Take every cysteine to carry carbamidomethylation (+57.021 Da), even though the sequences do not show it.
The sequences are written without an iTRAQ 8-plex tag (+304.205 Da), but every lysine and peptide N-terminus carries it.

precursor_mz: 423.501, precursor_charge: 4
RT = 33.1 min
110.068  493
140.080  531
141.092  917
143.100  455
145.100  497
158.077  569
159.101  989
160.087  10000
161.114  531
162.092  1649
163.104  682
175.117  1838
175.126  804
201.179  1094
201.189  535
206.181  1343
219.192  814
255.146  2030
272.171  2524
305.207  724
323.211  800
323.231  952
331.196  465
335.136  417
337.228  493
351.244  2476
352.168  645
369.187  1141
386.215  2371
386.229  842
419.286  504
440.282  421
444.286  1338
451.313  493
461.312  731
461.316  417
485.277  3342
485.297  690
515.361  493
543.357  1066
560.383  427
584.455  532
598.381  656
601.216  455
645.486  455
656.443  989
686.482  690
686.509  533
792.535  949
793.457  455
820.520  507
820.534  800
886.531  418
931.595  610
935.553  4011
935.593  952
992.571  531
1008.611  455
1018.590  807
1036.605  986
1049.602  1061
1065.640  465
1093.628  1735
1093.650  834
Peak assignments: 175.117 -> y1 | 255.146 -> y2-NH3 | 272.171 -> y2 | 369.187 -> y3-NH3 | 386.215 -> y3 | 461.316 -> b1 | 485.277 -> y4 | 543.357 -> b2-NH3 | 560.383 -> b2 | 656.443 -> b3-NH3 | 792.535 -> a4 | 820.534 -> b4 | 935.553 -> b5 | 1008.611 -> a6 | 1018.590 -> b6-H2O | 1036.605 -> b6 | 1093.628 -> b7
Sequence: RVLFDTGLVNPR
Est. probability: 0.99
Modifications: only the fixed ones | Chemical formula: C69[13C]7H127N22[15N]O20 | Explained intensity: 37% | Backbone bonds with an ion: 10 of 11 | From protein: Nidogen-1 (Nid1, P10493) | Taxon: Mus musculus | Precursor neutral mass: 1689.975 Da

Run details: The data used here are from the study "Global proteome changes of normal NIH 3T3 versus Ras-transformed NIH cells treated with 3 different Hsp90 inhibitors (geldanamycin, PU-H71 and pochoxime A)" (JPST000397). The analysed material came from Mus musculus. Sample details: material: cultured fibroblast cells; time: 24 h treatment; medium: DMEM with 10% fetal bovine serum; mixed in run: normal NIH-3T3 and Ras-transformed NIH-3T3 cells treated with vehicle (DMSO), geldanamycin, PU-H71 or pochoxime A. Proteins were proteolysed with trypsin. Measurements were performed with TripleTOF 5600 as the instrument.